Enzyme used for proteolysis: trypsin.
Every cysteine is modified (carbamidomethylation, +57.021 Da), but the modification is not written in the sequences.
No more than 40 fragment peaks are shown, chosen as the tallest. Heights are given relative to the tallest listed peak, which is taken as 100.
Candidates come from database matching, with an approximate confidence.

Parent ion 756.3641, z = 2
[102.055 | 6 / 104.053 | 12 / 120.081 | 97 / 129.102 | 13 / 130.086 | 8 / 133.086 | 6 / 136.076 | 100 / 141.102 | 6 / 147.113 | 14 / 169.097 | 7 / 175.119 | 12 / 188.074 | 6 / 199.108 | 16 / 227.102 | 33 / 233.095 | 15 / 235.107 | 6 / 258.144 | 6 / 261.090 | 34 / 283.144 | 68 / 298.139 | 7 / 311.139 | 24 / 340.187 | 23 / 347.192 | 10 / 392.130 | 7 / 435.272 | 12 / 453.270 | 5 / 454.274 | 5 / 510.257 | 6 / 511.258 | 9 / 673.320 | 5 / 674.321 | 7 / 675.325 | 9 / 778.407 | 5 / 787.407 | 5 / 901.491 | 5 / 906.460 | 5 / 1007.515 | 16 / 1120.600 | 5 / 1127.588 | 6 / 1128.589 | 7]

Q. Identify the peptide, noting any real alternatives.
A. MEMLTQEVDFLR (secure)

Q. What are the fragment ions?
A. 102.055 = imm(E), 104.053 = imm(M), 120.081 = imm(F), 175.119 = y1, 233.095 = a2, 261.090 = b2, 392.130 = b3, 435.272 = y3, 778.407 = y6, 906.460 = y7, 1007.515 = y8, 1120.600 = y9

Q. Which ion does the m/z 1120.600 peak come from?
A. Peak m/z 1120.600 -> y9: the last 9 residues (LTQEVDFLR), charge 1+.

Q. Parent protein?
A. Keratin, type II cytoskeletal 2 epidermal (Krt2, Q6IG02), residues 322 to 333 (shared; other genes: 1).

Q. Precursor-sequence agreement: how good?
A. The deviation from the calculated m/z of 756.3653 is -1.5 ppm.